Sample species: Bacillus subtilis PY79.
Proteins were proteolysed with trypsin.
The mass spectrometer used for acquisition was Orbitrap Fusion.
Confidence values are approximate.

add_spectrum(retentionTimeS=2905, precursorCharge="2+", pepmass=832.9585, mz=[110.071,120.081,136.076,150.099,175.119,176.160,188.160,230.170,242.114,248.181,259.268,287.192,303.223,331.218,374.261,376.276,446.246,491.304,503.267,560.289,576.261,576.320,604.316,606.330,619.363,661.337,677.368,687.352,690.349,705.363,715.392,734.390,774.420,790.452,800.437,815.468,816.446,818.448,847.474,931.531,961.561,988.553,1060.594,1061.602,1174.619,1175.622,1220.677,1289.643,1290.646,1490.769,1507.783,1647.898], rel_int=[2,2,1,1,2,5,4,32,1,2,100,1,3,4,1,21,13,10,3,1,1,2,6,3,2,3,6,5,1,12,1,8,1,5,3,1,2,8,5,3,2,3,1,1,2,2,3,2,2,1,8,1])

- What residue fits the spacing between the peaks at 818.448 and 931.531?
  Observed difference: 113.083. Matching residue: leucine or isoleucine (L/I). Residue mass: 113.084.

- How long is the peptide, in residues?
  It contains 12 residues.

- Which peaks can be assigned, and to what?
  230.170 [intact tag] | 376.276 [y(1)] | 446.246 [b(2)] | 705.363 [b(5)] | 491.304 [y(2)] | 818.448 [b(6)] | 734.390 [y(5)] | 604.316 [b(4)] | 677.368 [y(4)] | 687.352 [b(5)-H2O] | 847.474 [y(6)] | 790.452 [a(6)] | 331.218 [b(1)] | 503.267 [b(3)] | 800.437 [b(6)-H2O] | 931.531 [b(7)] | 303.223 [a(1)] | 606.330 [y(3)] | 988.553 [b(8)] | 576.320 [a(4)] | 1290.646 [b(11) M+1] | 1175.622 [b(10) M+1] | 1174.619 [b(10)] | 1289.643 [b(11)] | 1061.602 [y(8)]

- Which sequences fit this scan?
  [TMT6plex]-TDGTTILGADDK[TMT6plex] 99%